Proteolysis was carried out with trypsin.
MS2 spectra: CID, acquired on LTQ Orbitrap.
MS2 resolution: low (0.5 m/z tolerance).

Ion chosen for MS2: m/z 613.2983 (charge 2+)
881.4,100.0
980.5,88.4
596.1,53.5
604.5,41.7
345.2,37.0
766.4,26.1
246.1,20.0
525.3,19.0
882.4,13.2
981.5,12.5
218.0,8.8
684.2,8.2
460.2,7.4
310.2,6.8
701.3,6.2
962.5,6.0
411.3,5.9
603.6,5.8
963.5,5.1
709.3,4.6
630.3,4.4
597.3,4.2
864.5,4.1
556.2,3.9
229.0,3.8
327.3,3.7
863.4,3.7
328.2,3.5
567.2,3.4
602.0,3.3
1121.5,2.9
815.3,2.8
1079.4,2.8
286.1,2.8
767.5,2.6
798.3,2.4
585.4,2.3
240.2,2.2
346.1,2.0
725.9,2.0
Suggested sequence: NMVDGLANTYK 99%
Molecular formula: C52H84N14O18S
Calculated monoisotopic mass: 1224.5809 Da
Precursor error: +1.0 ppm
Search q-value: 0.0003
Assignments: 218.0 = a2; 229.0 = b2-NH3; 246.1 = b2; 310.2 = y2; 327.3 = b3-H2O; 345.2 = b3; 411.3 = y3; 460.2 = b4; 525.3 = y4; 556.2 = y10^2; 596.1 = y5; 597.3 = y5 iso1; 604.5 = precursor-H2O^2; 630.3 = b6; 684.2 = b7-NH3; 701.3 = b7; 709.3 = y6; 766.4 = y7; 767.5 = y7 iso1; 798.3 = b8-NH3; 815.3 = b8; 863.4 = y8-H2O; 864.5 = y8-NH3; 881.4 = y8; 882.4 = y8 iso1; 962.5 = y9-H2O; 980.5 = y9; 981.5 = y9 iso1; 1079.4 = b10